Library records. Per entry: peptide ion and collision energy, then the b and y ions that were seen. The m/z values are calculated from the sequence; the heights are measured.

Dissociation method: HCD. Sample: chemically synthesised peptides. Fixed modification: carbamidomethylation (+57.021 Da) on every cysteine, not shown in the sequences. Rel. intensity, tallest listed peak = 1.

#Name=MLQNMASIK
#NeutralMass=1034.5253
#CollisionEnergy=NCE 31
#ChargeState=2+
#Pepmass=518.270
mass_to_charge = 147.11, y = 1.00, assignment = y(1)
mass_to_charge = 245.13, y = 0.34, assignment = b(2)
mass_to_charge = 260.20, y = 0.15, assignment = y(2)
mass_to_charge = 332.18, y = 0.10, assignment = y(6)(2+)
mass_to_charge = 347.23, y = 0.29, assignment = y(3)
mass_to_charge = 373.19, y = 0.28, assignment = b(3)
mass_to_charge = 418.27, y = 0.27, assignment = y(4)
mass_to_charge = 452.75, y = 0.04, assignment = y(8)(2+)
mass_to_charge = 487.23, y = 0.02, assignment = b(4)
mass_to_charge = 549.31, y = 0.10, assignment = y(5)
mass_to_charge = 663.35, y = 0.29, assignment = y(6)
mass_to_charge = 776.34, y = 0.02, assignment = b(7)
mass_to_charge = 791.41, y = 0.62, assignment = y(7)
mass_to_charge = 889.43, y = 0.03, assignment = b(8)
mass_to_charge = 904.49, y = 0.32, assignment = y(8)

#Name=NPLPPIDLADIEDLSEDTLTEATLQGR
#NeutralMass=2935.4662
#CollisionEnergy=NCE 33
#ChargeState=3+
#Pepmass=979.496
mass_to_charge = 175.12, y = 0.12, assignment = y(1)
mass_to_charge = 212.10, y = 0.20, assignment = b(2)
mass_to_charge = 232.14, y = 0.30, assignment = y(2)
mass_to_charge = 325.19, y = 0.39, assignment = b(3)
mass_to_charge = 360.20, y = 0.31, assignment = y(3)
mass_to_charge = 422.24, y = 0.06, assignment = b(4)
mass_to_charge = 473.28, y = 0.25, assignment = y(4)
mass_to_charge = 519.29, y = 0.01, assignment = b(5)
mass_to_charge = 574.33, y = 0.34, assignment = y(5)
mass_to_charge = 632.38, y = 0.06, assignment = b(6)
mass_to_charge = 645.37, y = 0.51, assignment = y(6)
mass_to_charge = 747.40, y = 0.12, assignment = b(7)
mass_to_charge = 774.41, y = 0.42, assignment = y(7)
mass_to_charge = 860.49, y = 0.13, assignment = b(8)
mass_to_charge = 875.46, y = 1.00, assignment = y(8)
mass_to_charge = 931.52, y = 0.13, assignment = b(9)
mass_to_charge = 988.54, y = 0.30, assignment = y(9)
mass_to_charge = 1046.55, y = 0.48, assignment = b(10)
mass_to_charge = 1089.59, y = 0.28, assignment = y(10)
mass_to_charge = 1095.54, y = 0.01, assignment = y(20)(2+)
mass_to_charge = 1159.64, y = 0.13, assignment = b(11)
mass_to_charge = 1204.62, y = 0.31, assignment = y(11)
mass_to_charge = 1288.68, y = 0.07, assignment = b(12)
mass_to_charge = 1306.65, y = 0.03, assignment = y(24)(2+)
mass_to_charge = 1333.66, y = 0.18, assignment = y(12)
mass_to_charge = 1403.71, y = 0.24, assignment = b(13)
mass_to_charge = 1420.69, y = 0.28, assignment = y(13)
mass_to_charge = 1516.79, y = 0.07, assignment = b(14)
mass_to_charge = 1533.78, y = 0.05, assignment = y(14)
mass_to_charge = 1603.82, y = 0.01, assignment = b(15)
mass_to_charge = 1648.80, y = 0.03, assignment = y(15)
mass_to_charge = 1777.84, y = 0.02, assignment = y(16)

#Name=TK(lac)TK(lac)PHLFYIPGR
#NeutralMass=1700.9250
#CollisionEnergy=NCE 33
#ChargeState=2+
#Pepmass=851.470
mass_to_charge = 175.12, y = 0.10, assignment = y(1)
mass_to_charge = 232.14, y = 0.02, assignment = y(2)
mass_to_charge = 302.17, y = 0.30, assignment = b(2)
mass_to_charge = 329.19, y = 0.38, assignment = y(3)
mass_to_charge = 403.22, y = 0.21, assignment = b(3)
mass_to_charge = 442.28, y = 0.10, assignment = y(4)
mass_to_charge = 501.78, y = 0.05, assignment = y(8)(2+)
mass_to_charge = 550.31, y = 0.08, assignment = y(9)(2+)
mass_to_charge = 603.33, y = 0.05, assignment = b(4)
mass_to_charge = 605.34, y = 0.11, assignment = y(5)
mass_to_charge = 650.36, y = 0.05, assignment = y(10)(2+)
mass_to_charge = 700.89, y = 0.04, assignment = y(11)(2+)
mass_to_charge = 752.41, y = 0.23, assignment = y(6)
mass_to_charge = 800.95, y = 0.02, assignment = y(12)(2+)
mass_to_charge = 837.45, y = 0.06, assignment = b(6)
mass_to_charge = 865.49, y = 0.18, assignment = y(7)
mass_to_charge = 950.53, y = 0.06, assignment = b(7)
mass_to_charge = 1002.55, y = 0.11, assignment = y(8)
mass_to_charge = 1097.60, y = 0.04, assignment = b(8)
mass_to_charge = 1099.60, y = 1.00, assignment = y(9)
mass_to_charge = 1260.66, y = 0.08, assignment = b(9)
mass_to_charge = 1299.72, y = 0.09, assignment = y(10)
mass_to_charge = 1373.75, y = 0.08, assignment = b(10)
mass_to_charge = 1400.77, y = 0.21, assignment = y(11)

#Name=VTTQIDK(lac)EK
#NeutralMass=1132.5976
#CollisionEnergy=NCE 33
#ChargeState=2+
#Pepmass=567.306
mass_to_charge = 147.11, y = 0.37, assignment = y(1)
mass_to_charge = 201.12, y = 0.37, assignment = b(2)
mass_to_charge = 276.16, y = 0.12, assignment = y(2)
mass_to_charge = 302.17, y = 0.03, assignment = b(3)
mass_to_charge = 416.72, y = 0.02, assignment = y(6)(2+)
mass_to_charge = 430.23, y = 0.27, assignment = b(4)
mass_to_charge = 467.25, y = 0.05, assignment = y(7)(2+)
mass_to_charge = 476.27, y = 0.30, assignment = y(3)
mass_to_charge = 517.77, y = 0.03, assignment = y(8)(2+)
mass_to_charge = 591.30, y = 0.63, assignment = y(4)
mass_to_charge = 658.34, y = 0.04, assignment = b(6)
mass_to_charge = 704.38, y = 0.99, assignment = y(5)
mass_to_charge = 832.44, y = 0.38, assignment = y(6)
mass_to_charge = 933.49, y = 1.00, assignment = y(7)
mass_to_charge = 1034.54, y = 0.29, assignment = y(8)

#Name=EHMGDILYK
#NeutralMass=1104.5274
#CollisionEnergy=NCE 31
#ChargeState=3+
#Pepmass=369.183
mass_to_charge = 147.11, y = 0.82, assignment = y(1)
mass_to_charge = 212.13, y = 0.11, assignment = y(3)(2+)
mass_to_charge = 267.11, y = 0.40, assignment = b(2)
mass_to_charge = 268.68, y = 0.02, assignment = y(4)(2+)
mass_to_charge = 310.18, y = 0.96, assignment = y(2)
mass_to_charge = 398.15, y = 0.11, assignment = b(3)
mass_to_charge = 420.22, y = 0.03, assignment = y(7)(2+)
mass_to_charge = 423.26, y = 1.00, assignment = y(3)
mass_to_charge = 455.17, y = 0.08, assignment = b(4)
mass_to_charge = 536.34, y = 0.09, assignment = y(4)
mass_to_charge = 570.20, y = 0.61, assignment = b(5)
mass_to_charge = 651.37, y = 0.02, assignment = y(5)
mass_to_charge = 683.28, y = 0.30, assignment = b(6)
mass_to_charge = 708.39, y = 0.03, assignment = y(6)

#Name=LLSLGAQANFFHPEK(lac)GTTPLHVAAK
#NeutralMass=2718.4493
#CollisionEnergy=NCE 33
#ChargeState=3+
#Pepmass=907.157
mass_to_charge = 147.11, y = 0.12, assignment = y(1)
mass_to_charge = 218.15, y = 0.04, assignment = y(2)
mass_to_charge = 227.18, y = 0.71, assignment = b(2)
mass_to_charge = 289.19, y = 0.21, assignment = y(3)
mass_to_charge = 314.21, y = 0.61, assignment = b(3)
mass_to_charge = 388.26, y = 0.22, assignment = y(4)
mass_to_charge = 525.31, y = 0.20, assignment = y(5)
mass_to_charge = 710.89, y = 0.18, assignment = y(13)(2+)
mass_to_charge = 735.45, y = 0.27, assignment = y(7)
mass_to_charge = 779.42, y = 0.13, assignment = y(14)(2+)
mass_to_charge = 852.96, y = 0.07, assignment = y(15)(2+)
mass_to_charge = 926.49, y = 0.10, assignment = y(16)(2+)
mass_to_charge = 983.51, y = 0.26, assignment = y(17)(2+)
mass_to_charge = 994.57, y = 0.15, assignment = y(10)
mass_to_charge = 1019.03, y = 0.36, assignment = y(18)(2+)
mass_to_charge = 1083.06, y = 0.22, assignment = y(19)(2+)
mass_to_charge = 1118.58, y = 0.24, assignment = y(20)(2+)
mass_to_charge = 1147.09, y = 0.81, assignment = y(21)(2+)
mass_to_charge = 1194.68, y = 0.10, assignment = y(11)
mass_to_charge = 1203.63, y = 0.28, assignment = y(22)(2+)
mass_to_charge = 1247.15, y = 0.34, assignment = y(23)(2+)
mass_to_charge = 1420.78, y = 1.00, assignment = y(13)
mass_to_charge = 1557.84, y = 0.19, assignment = y(14)

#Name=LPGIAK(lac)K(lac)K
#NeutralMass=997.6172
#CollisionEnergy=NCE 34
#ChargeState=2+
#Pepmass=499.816
mass_to_charge = 147.11, y = 0.09, assignment = y(1)
mass_to_charge = 211.14, y = 0.11, assignment = b(2)
mass_to_charge = 268.17, y = 0.10, assignment = b(3)
mass_to_charge = 347.23, y = 0.17, assignment = y(2)
mass_to_charge = 381.25, y = 0.01, assignment = b(4)
mass_to_charge = 443.27, y = 1.00, assignment = y(7)(2+)
mass_to_charge = 547.34, y = 0.12, assignment = y(3)
mass_to_charge = 618.38, y = 0.29, assignment = y(4)
mass_to_charge = 731.47, y = 0.08, assignment = y(5)
mass_to_charge = 788.49, y = 0.46, assignment = y(6)
mass_to_charge = 885.54, y = 0.18, assignment = y(7)

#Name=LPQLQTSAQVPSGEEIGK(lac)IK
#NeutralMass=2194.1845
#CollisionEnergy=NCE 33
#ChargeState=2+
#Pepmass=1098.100
mass_to_charge = 147.11, y = 0.14, assignment = y(1)
mass_to_charge = 211.14, y = 0.09, assignment = b(2)
mass_to_charge = 260.20, y = 0.11, assignment = y(2)
mass_to_charge = 339.20, y = 0.46, assignment = b(3)
mass_to_charge = 452.29, y = 0.10, assignment = b(4)
mass_to_charge = 460.31, y = 0.10, assignment = y(3)
mass_to_charge = 517.33, y = 0.28, assignment = y(4)
mass_to_charge = 580.35, y = 0.18, assignment = b(5)
mass_to_charge = 630.42, y = 0.13, assignment = y(5)
mass_to_charge = 759.46, y = 0.06, assignment = y(6)
mass_to_charge = 945.53, y = 0.08, assignment = y(8)
mass_to_charge = 967.52, y = 0.08, assignment = b(9)
mass_to_charge = 1032.56, y = 0.17, assignment = y(9)
mass_to_charge = 1066.59, y = 0.16, assignment = b(10)
mass_to_charge = 1129.61, y = 1.00, assignment = y(10)
mass_to_charge = 1228.68, y = 0.18, assignment = y(11)
mass_to_charge = 1427.77, y = 0.13, assignment = y(13)
mass_to_charge = 1514.81, y = 0.14, assignment = y(14)
mass_to_charge = 1615.85, y = 0.16, assignment = y(15)

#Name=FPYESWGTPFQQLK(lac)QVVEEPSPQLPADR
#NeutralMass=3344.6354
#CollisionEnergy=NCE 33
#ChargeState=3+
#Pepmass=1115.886
mass_to_charge = 175.12, y = 0.34, assignment = y(1)
mass_to_charge = 181.10, y = 0.02, assignment = y(3)(2+)
mass_to_charge = 245.13, y = 0.09, assignment = b(2)
mass_to_charge = 290.15, y = 0.03, assignment = y(2)
mass_to_charge = 361.18, y = 0.02, assignment = y(3)
mass_to_charge = 398.72, y = 0.08, assignment = y(7)(2+)
mass_to_charge = 408.19, y = 0.03, assignment = b(3)
mass_to_charge = 458.24, y = 0.51, assignment = y(4)
mass_to_charge = 537.23, y = 0.07, assignment = b(4)
mass_to_charge = 571.32, y = 0.11, assignment = y(5)
mass_to_charge = 624.27, y = 0.03, assignment = b(5)
mass_to_charge = 699.38, y = 0.03, assignment = y(6)
mass_to_charge = 796.43, y = 0.19, assignment = y(7)
mass_to_charge = 810.35, y = 0.04, assignment = b(6)
mass_to_charge = 867.37, y = 0.04, assignment = b(7)
mass_to_charge = 883.46, y = 0.06, assignment = y(8)
mass_to_charge = 968.41, y = 0.14, assignment = b(8)
mass_to_charge = 980.52, y = 1.00, assignment = y(9)
mass_to_charge = 1109.56, y = 0.21, assignment = y(10)
mass_to_charge = 1212.54, y = 0.07, assignment = b(10)
mass_to_charge = 1238.60, y = 0.27, assignment = y(11)
mass_to_charge = 1337.67, y = 0.28, assignment = y(12)
mass_to_charge = 1340.59, y = 0.05, assignment = b(11)
mass_to_charge = 1436.74, y = 0.08, assignment = y(13)
mass_to_charge = 1468.65, y = 0.04, assignment = b(12)
mass_to_charge = 1564.80, y = 0.07, assignment = y(14)
mass_to_charge = 1581.74, y = 0.05, assignment = b(13)
mass_to_charge = 1764.91, y = 0.02, assignment = y(15)

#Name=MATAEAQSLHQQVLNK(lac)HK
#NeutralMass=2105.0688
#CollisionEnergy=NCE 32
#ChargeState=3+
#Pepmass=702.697
mass_to_charge = 147.11, y = 0.66, assignment = y(1)
mass_to_charge = 203.08, y = 0.90, assignment = b(2)
mass_to_charge = 284.17, y = 0.39, assignment = y(2)
mass_to_charge = 304.13, y = 0.49, assignment = b(3)
mass_to_charge = 375.17, y = 0.07, assignment = b(4)
mass_to_charge = 405.75, y = 0.03, assignment = y(6)(2+)
mass_to_charge = 484.29, y = 0.21, assignment = y(3)
mass_to_charge = 504.21, y = 0.13, assignment = b(5)
mass_to_charge = 533.80, y = 0.01, assignment = y(8)(2+)
mass_to_charge = 598.33, y = 0.20, assignment = y(4)
mass_to_charge = 602.33, y = 0.22, assignment = y(9)(2+)
mass_to_charge = 658.88, y = 0.08, assignment = y(10)(2+)
mass_to_charge = 702.39, y = 0.20, assignment = y(11)(2+)
mass_to_charge = 711.41, y = 0.38, assignment = y(5)
mass_to_charge = 766.42, y = 0.23, assignment = y(12)(2+)
mass_to_charge = 801.94, y = 1.00, assignment = y(13)(2+)
mass_to_charge = 810.48, y = 0.03, assignment = y(6)
mass_to_charge = 866.46, y = 0.78, assignment = y(14)(2+)
mass_to_charge = 901.98, y = 0.78, assignment = y(15)(2+)
mass_to_charge = 938.54, y = 0.18, assignment = y(7)
mass_to_charge = 952.50, y = 0.40, assignment = y(16)(2+)
mass_to_charge = 988.02, y = 0.27, assignment = y(17)(2+)
mass_to_charge = 1066.60, y = 0.13, assignment = y(8)
mass_to_charge = 1203.66, y = 0.22, assignment = y(9)
mass_to_charge = 1395.67, y = 0.05, assignment = b(13)
mass_to_charge = 1403.78, y = 0.02, assignment = y(11)
mass_to_charge = 1602.87, y = 0.02, assignment = y(13)

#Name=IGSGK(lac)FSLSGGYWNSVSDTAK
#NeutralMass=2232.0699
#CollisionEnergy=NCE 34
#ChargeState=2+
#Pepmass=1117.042
mass_to_charge = 147.11, y = 0.23, assignment = y(1)
mass_to_charge = 258.14, y = 0.14, assignment = b(3)
mass_to_charge = 521.26, y = 0.17, assignment = y(5)
mass_to_charge = 620.33, y = 0.23, assignment = y(6)
mass_to_charge = 707.36, y = 1.00, assignment = y(7)
mass_to_charge = 821.40, y = 0.17, assignment = y(8)
mass_to_charge = 1284.59, y = 0.23, assignment = y(12)
mass_to_charge = 1371.62, y = 0.38, assignment = y(13)
mass_to_charge = 1484.70, y = 0.13, assignment = y(14)
mass_to_charge = 1571.73, y = 0.29, assignment = y(15)
mass_to_charge = 1613.76, y = 0.17, assignment = b(15)

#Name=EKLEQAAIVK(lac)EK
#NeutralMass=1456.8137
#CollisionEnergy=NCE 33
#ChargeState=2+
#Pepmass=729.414
mass_to_charge = 147.11, y = 0.75, assignment = y(1)
mass_to_charge = 258.14, y = 1.00, assignment = b(2)
mass_to_charge = 276.16, y = 0.56, assignment = y(2)
mass_to_charge = 371.23, y = 0.79, assignment = b(3)
mass_to_charge = 476.27, y = 0.85, assignment = y(3)
mass_to_charge = 500.27, y = 0.28, assignment = b(4)
mass_to_charge = 575.34, y = 0.57, assignment = y(4)
mass_to_charge = 656.36, y = 0.35, assignment = b(11)(2+)
mass_to_charge = 688.42, y = 0.24, assignment = y(5)
mass_to_charge = 759.46, y = 0.67, assignment = y(6)
mass_to_charge = 830.50, y = 0.68, assignment = y(7)
mass_to_charge = 883.49, y = 0.18, assignment = b(8)
mass_to_charge = 958.56, y = 0.42, assignment = y(8)
mass_to_charge = 1087.60, y = 0.68, assignment = y(9)
mass_to_charge = 1200.68, y = 0.78, assignment = y(10)

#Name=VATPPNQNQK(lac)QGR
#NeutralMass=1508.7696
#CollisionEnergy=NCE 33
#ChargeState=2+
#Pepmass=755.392
mass_to_charge = 171.11, y = 0.08, assignment = b(2)
mass_to_charge = 175.12, y = 0.01, assignment = y(1)
mass_to_charge = 232.14, y = 0.03, assignment = y(2)
mass_to_charge = 272.16, y = 0.03, assignment = b(3)
mass_to_charge = 360.20, y = 0.03, assignment = y(3)
mass_to_charge = 369.21, y = 0.01, assignment = b(4)
mass_to_charge = 522.76, y = 0.01, assignment = y(8)(2+)
mass_to_charge = 560.32, y = 0.03, assignment = y(4)
mass_to_charge = 571.29, y = 0.15, assignment = y(9)(2+)
mass_to_charge = 619.82, y = 1.00, assignment = y(10)(2+)
mass_to_charge = 639.83, y = 0.01, assignment = b(11)(2+)
mass_to_charge = 670.34, y = 0.03, assignment = y(11)(2+)
mass_to_charge = 688.37, y = 0.02, assignment = y(5)
mass_to_charge = 802.42, y = 0.04, assignment = y(6)
mass_to_charge = 930.48, y = 0.04, assignment = y(7)
mass_to_charge = 1044.52, y = 0.06, assignment = y(8)
mass_to_charge = 1141.57, y = 0.21, assignment = y(9)
mass_to_charge = 1238.62, y = 0.15, assignment = y(10)
mass_to_charge = 1339.67, y = 0.01, assignment = y(11)
mass_to_charge = 1410.71, y = 0.01, assignment = y(12)

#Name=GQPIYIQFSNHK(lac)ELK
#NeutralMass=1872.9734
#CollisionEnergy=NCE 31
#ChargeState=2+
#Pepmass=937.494
mass_to_charge = 147.11, y = 0.17, assignment = y(1)
mass_to_charge = 186.09, y = 1.00, assignment = b(2)
mass_to_charge = 260.20, y = 0.15, assignment = y(2)
mass_to_charge = 283.14, y = 0.29, assignment = b(3)
mass_to_charge = 389.24, y = 0.09, assignment = y(3)
mass_to_charge = 396.22, y = 0.17, assignment = b(4)
mass_to_charge = 464.25, y = 0.01, assignment = y(7)(2+)
mass_to_charge = 559.29, y = 0.13, assignment = b(5)
mass_to_charge = 589.36, y = 0.15, assignment = y(4)
mass_to_charge = 601.81, y = 0.07, assignment = y(9)(2+)
mass_to_charge = 643.32, y = 0.01, assignment = b(11)(2+)
mass_to_charge = 658.35, y = 0.06, assignment = y(10)(2+)
mass_to_charge = 672.37, y = 0.06, assignment = b(6)
mass_to_charge = 726.41, y = 0.17, assignment = y(5)
mass_to_charge = 739.89, y = 0.29, assignment = y(11)(2+)
mass_to_charge = 796.43, y = 0.03, assignment = y(12)(2+)
mass_to_charge = 800.43, y = 0.01, assignment = b(7)
mass_to_charge = 840.46, y = 0.09, assignment = y(6)
mass_to_charge = 844.95, y = 0.45, assignment = y(13)(2+)
mass_to_charge = 864.44, y = 0.01, assignment = b(14)(2+)
mass_to_charge = 927.49, y = 0.29, assignment = y(7)
mass_to_charge = 947.50, y = 0.02, assignment = b(8)
mass_to_charge = 1074.56, y = 0.33, assignment = y(8)
mass_to_charge = 1202.62, y = 0.39, assignment = y(9)
mass_to_charge = 1285.63, y = 0.03, assignment = b(11)
mass_to_charge = 1315.70, y = 0.46, assignment = y(10)
mass_to_charge = 1478.76, y = 0.36, assignment = y(11)
mass_to_charge = 1591.85, y = 0.05, assignment = y(12)
mass_to_charge = 1614.79, y = 0.01, assignment = b(13)
mass_to_charge = 1688.90, y = 0.14, assignment = y(13)